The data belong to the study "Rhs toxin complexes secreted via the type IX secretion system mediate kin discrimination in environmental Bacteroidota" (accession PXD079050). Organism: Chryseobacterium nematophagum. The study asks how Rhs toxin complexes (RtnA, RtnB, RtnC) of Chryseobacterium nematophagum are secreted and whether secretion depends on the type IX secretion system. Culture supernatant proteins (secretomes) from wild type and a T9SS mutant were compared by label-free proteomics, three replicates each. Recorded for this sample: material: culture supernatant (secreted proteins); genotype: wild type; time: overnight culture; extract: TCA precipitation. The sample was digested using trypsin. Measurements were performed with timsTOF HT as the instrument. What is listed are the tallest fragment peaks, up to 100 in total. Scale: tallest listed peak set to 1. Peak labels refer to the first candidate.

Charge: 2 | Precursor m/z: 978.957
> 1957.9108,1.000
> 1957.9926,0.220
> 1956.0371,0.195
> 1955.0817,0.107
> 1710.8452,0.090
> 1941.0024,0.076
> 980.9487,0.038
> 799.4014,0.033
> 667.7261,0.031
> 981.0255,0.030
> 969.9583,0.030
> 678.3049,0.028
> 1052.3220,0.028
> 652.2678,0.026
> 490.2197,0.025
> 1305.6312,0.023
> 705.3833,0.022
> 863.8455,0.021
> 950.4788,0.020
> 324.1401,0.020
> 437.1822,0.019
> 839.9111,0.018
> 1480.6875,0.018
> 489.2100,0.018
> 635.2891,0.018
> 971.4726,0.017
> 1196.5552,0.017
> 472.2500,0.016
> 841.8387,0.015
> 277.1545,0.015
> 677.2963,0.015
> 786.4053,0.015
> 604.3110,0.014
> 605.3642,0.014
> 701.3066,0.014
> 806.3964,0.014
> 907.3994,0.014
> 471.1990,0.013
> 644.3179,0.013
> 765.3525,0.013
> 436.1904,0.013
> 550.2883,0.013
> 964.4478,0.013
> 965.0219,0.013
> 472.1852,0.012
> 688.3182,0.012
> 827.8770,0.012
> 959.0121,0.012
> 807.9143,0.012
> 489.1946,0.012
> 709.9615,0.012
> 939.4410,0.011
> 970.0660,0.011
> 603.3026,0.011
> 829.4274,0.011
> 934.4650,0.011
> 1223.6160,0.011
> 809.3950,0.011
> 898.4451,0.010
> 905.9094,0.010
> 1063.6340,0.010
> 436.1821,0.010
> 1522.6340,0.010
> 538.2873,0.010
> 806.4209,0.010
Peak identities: 436.18 (y3), 678.30 (y5), 806.40 (y6), 934.47 (y7), 1305.63 (y10), 1710.85 (y13), 489.21 (b4), 652.27 (b5), 765.35 (b6), 905.91 (b14(2+)), 644.32 (y10-H2O(2+)), 471.20 (b4-H2O), 472.19 (b4-NH3), 969.96 (parent-H2O(2+))
Peptide call: MDNKYIEEQKEIC[Carbamidomethyl]EK
Confidence: probable, 90%
Competing matches: none found
Calculated monoisotopic mass: 1955.8969 Da
Explained intensity: 12%
Bond coverage: 9 of 14
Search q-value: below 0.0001
Protein: Imm33-like domain-containing protein (D1632_08795, A0A3M7LDY5)
Neutral mass: 1955.899 Da